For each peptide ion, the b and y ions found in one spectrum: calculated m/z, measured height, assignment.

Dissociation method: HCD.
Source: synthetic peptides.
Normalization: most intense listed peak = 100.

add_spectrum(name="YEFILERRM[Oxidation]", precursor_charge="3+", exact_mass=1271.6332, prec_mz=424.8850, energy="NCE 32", ions={
    166.053: (43, "y1"),
    239.631: (14, "y3++"),
    293.113: (26, "b2"),
    360.695: (13, "y5++"),
    478.255: (5, "y3"),
    490.771: (100, "y7++"),
    555.292: (71, "y8++")
})

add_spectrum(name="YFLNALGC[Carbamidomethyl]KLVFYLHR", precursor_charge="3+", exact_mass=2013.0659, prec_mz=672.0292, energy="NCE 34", ions={
    175.119: (100, "y1"),
    311.139: (51, "b2"),
    312.178: (13, "y2"),
    425.262: (18, "y3"),
    588.325: (34, "y4"),
    609.303: (87, "b5"),
    646.850: (14, "y10++"),
    703.392: (14, "y11++"),
    713.881: (27, "b12++"),
    735.394: (76, "y5"),
    738.911: (23, "y12++"),
    795.932: (26, "y13++"),
    834.462: (45, "y6"),
    852.474: (53, "y14++"),
    926.009: (9, "y15++"),
    947.546: (40, "y7"),
    1075.641: (16, "y8"),
    1292.693: (25, "y10")
})

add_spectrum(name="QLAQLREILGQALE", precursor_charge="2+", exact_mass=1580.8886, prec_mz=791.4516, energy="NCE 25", ions={
    148.060: (9, "y1"),
    242.150: (10, "b2"),
    261.145: (24, "y2"),
    313.187: (7, "b3"),
    332.182: (14, "y3"),
    420.240: (1, "b7++"),
    441.246: (3, "b4"),
    460.240: (4, "y4"),
    476.782: (3, "b8++"),
    517.262: (14, "y5"),
    533.324: (6, "b9++"),
    554.330: (2, "b5"),
    561.835: (7, "b10++"),
    625.864: (44, "b11++"),
    630.346: (11, "y6"),
    661.383: (100, "b12++"),
    710.431: (3, "b6"),
    717.925: (13, "b13++"),
    743.430: (1, "y7"),
    839.473: (2, "b7"),
    872.472: (1, "y8"),
    952.557: (17, "b8"),
    1028.573: (5, "y9"),
    1065.641: (34, "b9"),
    1122.663: (8, "b10"),
    1141.658: (3, "y10"),
    1250.722: (14, "b11"),
    1269.716: (4, "y11"),
    1321.759: (13, "b12"),
    1340.753: (8, "y12"),
    1434.843: (1, "b13"),
    1453.837: (1, "y13")
})

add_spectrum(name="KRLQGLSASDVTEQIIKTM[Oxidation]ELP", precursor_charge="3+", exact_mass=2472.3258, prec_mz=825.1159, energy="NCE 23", ions={
    116.071: (82, "y1"),
    229.155: (15, "y2"),
    528.793: (12, "b10++"),
    578.328: (16, "b11++"),
    628.852: (19, "b12++"),
    693.373: (32, "b13++"),
    734.375: (13, "y6"),
    757.402: (42, "b14++"),
    813.944: (90, "b15++"),
    847.459: (13, "y7"),
    870.486: (64, "b16++"),
    934.534: (12, "b17++"),
    1123.096: (77, "b20++"),
    1155.648: (11, "b11"),
    1179.639: (100, "b21++")
})

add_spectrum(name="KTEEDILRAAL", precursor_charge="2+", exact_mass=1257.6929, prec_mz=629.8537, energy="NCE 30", ions={
    132.102: (6, "y1"),
    203.139: (5, "y2"),
    230.150: (22, "b2"),
    274.176: (1, "y3"),
    359.193: (8, "b3"),
    415.219: (1, "b7++"),
    430.277: (18, "y4"),
    488.235: (6, "b4"),
    493.269: (15, "b8++"),
    515.282: (2, "y9++"),
    528.788: (13, "b9++"),
    543.361: (26, "y5"),
    564.306: (45, "b10++"),
    565.806: (1, "y10++"),
    603.262: (13, "b5"),
    656.445: (42, "y6"),
    716.346: (6, "b6"),
    771.472: (33, "y7"),
    829.430: (4, "b7"),
    900.515: (35, "y8"),
    985.531: (1, "b8"),
    1029.557: (68, "y9"),
    1056.568: (1, "b9"),
    1127.605: (2, "b10"),
    1130.605: (100, "y10")
})

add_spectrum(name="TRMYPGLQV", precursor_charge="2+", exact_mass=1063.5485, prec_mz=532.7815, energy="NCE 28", ions={
    118.086: (15, "y1"),
    246.145: (19, "y2"),
    353.671: (7, "b6++"),
    410.213: (28, "b7++"),
    474.242: (9, "b8++"),
    513.303: (19, "y5"),
    552.260: (46, "b4"),
    706.334: (91, "b6"),
    819.418: (100, "b7"),
    947.477: (25, "b8")
})

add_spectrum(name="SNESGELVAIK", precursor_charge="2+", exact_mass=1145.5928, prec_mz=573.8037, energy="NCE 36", ions={
    147.113: (42, "y1"),
    202.082: (100, "b2"),
    260.197: (26, "y2"),
    331.125: (17, "b3"),
    331.234: (65, "y3"),
    418.157: (1, "b4"),
    430.302: (28, "y4"),
    475.178: (1, "b5"),
    543.386: (21, "y5"),
    604.221: (1, "b6"),
    672.429: (7, "y6"),
    717.305: (1, "b7"),
    729.451: (39, "y7"),
    816.483: (35, "y8"),
    945.525: (17, "y9"),
    1059.568: (1, "y10")
})

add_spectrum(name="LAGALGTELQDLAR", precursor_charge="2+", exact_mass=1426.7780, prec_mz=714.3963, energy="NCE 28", ions={
    175.119: (11, "y1"),
    185.128: (18, "b2"),
    242.150: (38, "b3"),
    246.156: (5, "y2"),
    313.187: (53, "b4"),
    359.240: (7, "y3"),
    426.271: (22, "b5"),
    474.267: (10, "y4"),
    558.306: (10, "y10++"),
    593.825: (4, "y11++"),
    602.326: (16, "y5"),
    622.336: (12, "y12++"),
    657.854: (9, "y13++"),
    715.410: (23, "y6"),
    844.452: (18, "y7"),
    945.500: (32, "y8"),
    1002.521: (100, "y9"),
    1115.605: (35, "y10"),
    1186.643: (5, "y11"),
    1243.664: (13, "y12")
})

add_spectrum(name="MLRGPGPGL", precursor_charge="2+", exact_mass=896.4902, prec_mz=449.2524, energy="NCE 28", ions={
    132.102: (14, "y1"),
    189.123: (1, "y2"),
    229.631: (1, "b4++"),
    245.132: (6, "b2"),
    278.157: (1, "b5++"),
    286.176: (38, "y3"),
    306.668: (4, "b6++"),
    343.198: (4, "y4"),
    355.194: (11, "b7++"),
    383.705: (18, "b8++"),
    401.233: (12, "b3"),
    440.250: (25, "y5"),
    458.254: (8, "b4"),
    497.272: (6, "y6"),
    555.307: (5, "b5"),
    612.329: (100, "b6"),
    653.373: (50, "y7"),
    709.381: (1, "b7")
})

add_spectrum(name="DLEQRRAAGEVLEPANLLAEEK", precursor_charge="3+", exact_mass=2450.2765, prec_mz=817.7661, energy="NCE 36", ions={
    147.113: (31, "y1"),
    229.118: (3, "b2"),
    276.155: (23, "y2"),
    358.161: (1, "b3"),
    399.714: (1, "b6++"),
    405.198: (13, "y3"),
    476.235: (23, "y4"),
    492.772: (2, "y9++"),
    499.262: (2, "b9++"),
    563.784: (15, "b10++"),
    589.319: (8, "y5"),
    613.318: (10, "b11++"),
    642.321: (2, "b5"),
    669.860: (12, "b12++"),
    702.403: (3, "y6"),
    734.381: (74, "b13++"),
    782.908: (3, "b14++"),
    816.446: (2, "y7"),
    818.426: (100, "b15++"),
    827.438: (1, "y16++"),
    875.448: (100, "b16++"),
    931.990: (35, "b17++"),
    984.536: (8, "y9"),
    988.532: (14, "b18++"),
    1024.050: (10, "b19++"),
    1088.572: (14, "b20++"),
    1153.093: (7, "b21++")
})

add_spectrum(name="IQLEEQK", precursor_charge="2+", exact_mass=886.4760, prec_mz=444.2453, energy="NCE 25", ions={
    147.113: (2, "y1"),
    242.150: (37, "b2"),
    267.132: (1, "y4++"),
    275.171: (7, "y2"),
    323.674: (1, "y5++"),
    355.234: (3, "b3"),
    387.703: (5, "y6++"),
    404.214: (5, "y3"),
    484.277: (1, "b4"),
    533.257: (13, "y4"),
    613.319: (1, "b5"),
    646.341: (100, "y5"),
    741.378: (1, "b6"),
    774.399: (29, "y6")
})

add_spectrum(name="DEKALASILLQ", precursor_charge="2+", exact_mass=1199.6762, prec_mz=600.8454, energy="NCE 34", ions={
    147.076: (100, "y1"),
    245.077: (2, "b2"),
    260.160: (53, "y2"),
    358.185: (1, "b7++"),
    373.172: (3, "b3"),
    373.245: (4, "y3"),
    414.727: (2, "b8++"),
    444.209: (8, "b4"),
    486.329: (1, "y4"),
    557.293: (12, "b5"),
    628.330: (10, "b6"),
    715.362: (14, "b7"),
    828.446: (26, "b8"),
    941.530: (17, "b9"),
    1054.614: (3, "b10")
})

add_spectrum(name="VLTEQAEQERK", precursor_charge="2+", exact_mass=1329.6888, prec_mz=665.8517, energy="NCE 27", ions={
    147.113: (3, "y1"),
    213.160: (31, "b2"),
    303.214: (14, "y2"),
    314.207: (11, "b3"),
    432.257: (5, "y3"),
    443.250: (4, "b4"),
    444.730: (6, "y7++"),
    509.252: (10, "y8++"),
    559.775: (100, "y9++"),
    571.309: (5, "b5"),
    592.799: (3, "b10++"),
    616.318: (36, "y10++"),
    642.346: (4, "b6"),
    689.358: (17, "y5"),
    760.395: (29, "y6"),
    771.388: (2, "b7"),
    888.453: (25, "y7"),
    899.447: (1, "b8"),
    1017.496: (17, "y8"),
    1028.490: (3, "b9"),
    1118.544: (41, "y9"),
    1184.591: (3, "b10"),
    1231.628: (2, "y10")
})